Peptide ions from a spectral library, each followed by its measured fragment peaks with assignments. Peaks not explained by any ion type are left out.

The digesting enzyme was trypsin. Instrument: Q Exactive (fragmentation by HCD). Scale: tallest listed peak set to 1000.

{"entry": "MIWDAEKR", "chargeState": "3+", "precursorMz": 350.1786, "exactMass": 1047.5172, "Mz": [86.097, 104.053, 217.136, 618.317, 175.118, 402.702, 159.091, 394.188, 84.081, 503.290, 303.212, 804.395, 459.243], "I": [1000, 298, 245, 233, 185, 147, 131, 124, 95, 84, 79, 68, 68], "annotation": ["imm(L/I)", "imm(M)", "a2", "y5", "y1", "y6++", "imm(W)", "y6-NH3++", "imm(K-NH3)", "y4", "y2", "y6", "y7++"]}
Probability: 99%